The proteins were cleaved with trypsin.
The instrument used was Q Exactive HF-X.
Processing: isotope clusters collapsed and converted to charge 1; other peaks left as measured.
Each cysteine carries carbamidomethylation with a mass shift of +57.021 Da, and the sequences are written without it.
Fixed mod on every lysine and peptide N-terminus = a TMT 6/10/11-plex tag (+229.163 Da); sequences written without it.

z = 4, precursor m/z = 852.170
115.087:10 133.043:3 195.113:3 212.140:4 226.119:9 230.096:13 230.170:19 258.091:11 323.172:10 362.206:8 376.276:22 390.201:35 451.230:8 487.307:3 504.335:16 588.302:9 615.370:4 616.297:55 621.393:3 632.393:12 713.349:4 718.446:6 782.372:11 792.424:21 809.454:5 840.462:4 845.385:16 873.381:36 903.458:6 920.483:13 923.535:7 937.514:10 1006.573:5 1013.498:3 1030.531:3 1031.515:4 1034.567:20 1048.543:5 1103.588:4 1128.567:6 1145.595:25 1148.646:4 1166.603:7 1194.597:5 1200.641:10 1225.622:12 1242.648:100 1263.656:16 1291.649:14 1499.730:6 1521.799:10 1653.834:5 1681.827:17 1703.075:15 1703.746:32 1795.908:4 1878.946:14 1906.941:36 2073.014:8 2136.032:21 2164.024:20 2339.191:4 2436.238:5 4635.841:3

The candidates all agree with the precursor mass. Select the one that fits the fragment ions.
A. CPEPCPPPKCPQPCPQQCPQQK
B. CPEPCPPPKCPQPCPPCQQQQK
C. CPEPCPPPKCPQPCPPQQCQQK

C: CPEPCPPPKCPQPCPPQQCQQK.

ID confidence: 0.99
Assignments: y1 +K 376.276, y2 +Q 504.335, y3 +Q 632.393, y4 +C 792.424, y5 +Q 920.483, y6 +Q 1048.543, y7 +P 1145.595, y8 +P 1242.648, y10 +PC 1499.730, y15 2339.191, y16 +P 2436.238, b1 +C 390.201, b3 +PE 616.297, b4 +P 713.349, b5 +C 873.381, b9 1521.799, b10 +C 1681.827, b12 +PQ 1906.941, b14 +PC 2164.024, y2-NH3 487.307, y3-NH3 615.370, y5-NH3 903.458, y6-NH3 1031.515, y7-NH3 1128.567, y8-NH3 1225.622, a1 362.206, a3 588.302, a5 845.385, a10 1653.834, a12 1878.946, a14 2136.032, int PP 195.113, int PQ 226.119, int PC-CO 230.096, int PC 258.091, int PQP 323.172, int PPQQ 451.230, int PPPKC 809.454, int PKCPQ 840.462, int PPKCPQ 937.514, imm C(cam) 133.043, intact tag 230.170